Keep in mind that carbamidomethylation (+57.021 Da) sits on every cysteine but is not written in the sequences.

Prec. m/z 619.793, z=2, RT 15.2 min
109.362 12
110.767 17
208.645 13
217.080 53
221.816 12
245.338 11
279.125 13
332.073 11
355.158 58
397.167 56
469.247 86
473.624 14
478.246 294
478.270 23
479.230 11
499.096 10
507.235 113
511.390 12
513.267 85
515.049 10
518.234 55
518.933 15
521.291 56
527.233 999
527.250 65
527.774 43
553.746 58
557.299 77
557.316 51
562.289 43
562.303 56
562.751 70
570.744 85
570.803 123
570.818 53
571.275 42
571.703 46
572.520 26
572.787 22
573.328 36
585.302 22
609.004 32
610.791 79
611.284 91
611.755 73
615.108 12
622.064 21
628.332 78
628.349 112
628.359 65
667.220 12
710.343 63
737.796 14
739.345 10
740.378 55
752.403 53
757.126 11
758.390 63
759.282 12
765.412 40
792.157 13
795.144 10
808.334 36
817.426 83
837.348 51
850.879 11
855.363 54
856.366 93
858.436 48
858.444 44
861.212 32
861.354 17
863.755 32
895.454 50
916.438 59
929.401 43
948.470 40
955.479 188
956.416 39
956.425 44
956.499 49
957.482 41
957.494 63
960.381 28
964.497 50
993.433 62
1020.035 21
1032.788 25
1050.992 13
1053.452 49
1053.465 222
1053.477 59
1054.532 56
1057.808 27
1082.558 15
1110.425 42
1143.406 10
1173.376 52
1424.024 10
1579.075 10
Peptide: GKPTEAS[Phospho]IEAR 99%
PTMs: phosphorylation on S7; Chemical formula: C48H84N15O21P; Share of listed intensity explained: 44%; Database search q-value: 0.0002; Precursor neutral mass: 1237.571 Da
Marked peaks: y9^2+ 527.23; y9-H3PO4^2+ 478.25; y9 1053.47; y9-H3PO4 955.48; p-H3PO4^2+ 570.80; y6-H3PO4 628.35; p-NH3^2+ 611.28; b5 513.27; p-H2O^2+ 610.79; b9 993.43; y9-H2O^2+ 518.23; y7 855.36; y7-H2O 837.35; b9-H3PO4 895.45; y8-H3PO4 858.44; y8 956.42

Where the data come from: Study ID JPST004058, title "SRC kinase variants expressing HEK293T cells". Source species: Homo sapiens. Experimental condition: strain: HEK293T; material: cell lysate; extract: TiO2 phosphopeptide enrichment. The proteins underwent trypsin digestion.